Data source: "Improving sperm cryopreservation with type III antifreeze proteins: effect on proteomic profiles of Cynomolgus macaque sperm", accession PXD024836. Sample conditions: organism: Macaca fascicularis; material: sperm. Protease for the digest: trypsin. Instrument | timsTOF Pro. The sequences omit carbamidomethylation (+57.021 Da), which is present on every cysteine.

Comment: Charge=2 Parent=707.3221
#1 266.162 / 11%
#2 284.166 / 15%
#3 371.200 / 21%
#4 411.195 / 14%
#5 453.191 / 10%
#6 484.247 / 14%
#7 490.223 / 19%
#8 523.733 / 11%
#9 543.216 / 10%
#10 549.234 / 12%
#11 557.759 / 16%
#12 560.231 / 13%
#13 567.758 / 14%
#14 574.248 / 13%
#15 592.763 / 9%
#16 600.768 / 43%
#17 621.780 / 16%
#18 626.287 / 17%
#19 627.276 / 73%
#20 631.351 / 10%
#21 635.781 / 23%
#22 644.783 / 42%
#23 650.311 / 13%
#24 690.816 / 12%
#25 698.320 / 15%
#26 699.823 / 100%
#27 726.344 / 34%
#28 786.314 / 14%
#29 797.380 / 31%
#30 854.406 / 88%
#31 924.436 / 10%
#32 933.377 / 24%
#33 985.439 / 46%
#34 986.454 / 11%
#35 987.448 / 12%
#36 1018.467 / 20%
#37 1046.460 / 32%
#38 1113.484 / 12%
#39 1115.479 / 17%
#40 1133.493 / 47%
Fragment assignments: 490.223 y4, 627.276 y5, 726.344 y6, 797.380 y7, 854.406 y8, 985.439 y9, 1113.484 y10, 600.768 y11(2+), 650.311 y12(2+), 924.436 b10, 411.195 b5-H2O, 543.216 b6-NH3, 698.320 prec-H2O(2+)
Candidates, best first: {"GGVSQMGAVHEEGR": "near certain"}
Formula: C56H92N20O21S
Theoretical neutral mass: 1412.6467 Da
Precursor error: -12.0 ppm
Intensity explained: 42%
Cleavages seen: 9 of 13
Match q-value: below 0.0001
Observed mass: 1412.630 Da
Residues the ladder does not order: E11-R14